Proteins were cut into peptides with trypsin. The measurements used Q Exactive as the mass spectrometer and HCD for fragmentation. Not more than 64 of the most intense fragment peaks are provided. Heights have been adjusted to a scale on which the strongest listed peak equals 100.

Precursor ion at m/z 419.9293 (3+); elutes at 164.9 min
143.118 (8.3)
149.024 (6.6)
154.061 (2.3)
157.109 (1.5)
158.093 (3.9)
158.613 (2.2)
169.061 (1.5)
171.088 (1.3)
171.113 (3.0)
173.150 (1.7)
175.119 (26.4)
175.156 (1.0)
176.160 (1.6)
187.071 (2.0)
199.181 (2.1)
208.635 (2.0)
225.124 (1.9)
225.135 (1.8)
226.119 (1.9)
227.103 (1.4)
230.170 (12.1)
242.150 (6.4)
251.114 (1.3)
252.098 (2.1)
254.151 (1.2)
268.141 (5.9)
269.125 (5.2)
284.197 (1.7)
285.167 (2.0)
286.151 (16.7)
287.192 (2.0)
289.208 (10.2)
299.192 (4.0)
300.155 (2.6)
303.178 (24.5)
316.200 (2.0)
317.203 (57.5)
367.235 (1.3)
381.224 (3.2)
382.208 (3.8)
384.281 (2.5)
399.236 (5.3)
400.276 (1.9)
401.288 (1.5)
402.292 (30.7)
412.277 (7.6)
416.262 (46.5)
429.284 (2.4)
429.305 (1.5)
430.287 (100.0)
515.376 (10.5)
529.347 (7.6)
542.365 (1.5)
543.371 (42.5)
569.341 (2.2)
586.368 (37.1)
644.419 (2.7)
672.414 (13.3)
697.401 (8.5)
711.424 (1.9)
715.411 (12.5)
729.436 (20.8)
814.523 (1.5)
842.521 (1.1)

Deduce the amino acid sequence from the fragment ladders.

From precursor m/z 419.9293 and charge 3+, the neutral mass comes to 1256.766 Da.

The y-ion series, read from the C-terminus, with a start of 19.018 (water plus a proton):
y1 175.119: +156.101 = R
y2 303.178: +128.059 = Q
y3 416.262: +113.084 = L/I
y4 529.347: +113.085 = L/I
y5 586.368: +57.021 = G
y6 715.411: +129.043 = E
Spacing between the final y ion and MH+: 542.36 = a stretch that the mass alone does not identify

Series: b; read from: N-terminus; start: a proton (1.007):
b1 317.203: +316.196 = S with the terminal +229.16
b2 430.287: +113.084 = L/I
b3 543.371: +113.084 = L/I
b4 672.414: +129.043 = E
b5 729.436: +57.022 = G
b6 842.521: +113.085 = L/I
Remainder from the last b ion to MH+ minus water: 397.24 = a stretch that the mass alone does not identify

The spectrum matches [TMT6plex]-SLLEGLLQR, whose calculated mass is 1256.766 Da. Caveat: nothing in these steps tells L from I.

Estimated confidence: 99%
Marked peaks: 143.12 is int GL-28; 157.11 is y1-18; 158.09 is y1-17; 169.06 is int EG-18; 171.11 is int GL; 175.12 is y1; 187.07 is int EG; 208.64 is y3^2+; 230.17 is cleaved tag; 242.15 is int LQ; 284.20 is int GLL; 285.17 is y2-18; 286.15 is y2-17; 289.21 is a1; 300.16 is int LEG; 303.18 is y2; 317.20 is b1; 399.24 is y3-17; 402.29 is a2; 412.28 is b2-18; 416.26 is y3; 430.29 is b2; 515.38 is a3; 529.35 is y4; 543.37 is b3; 569.34 is y5-17; 586.37 is y5; 644.42 is a4; 672.41 is b4; 697.40 is y6-18; 711.42 is b5-18; 715.41 is y6; 729.44 is b5; 814.52 is a6; 842.52 is b6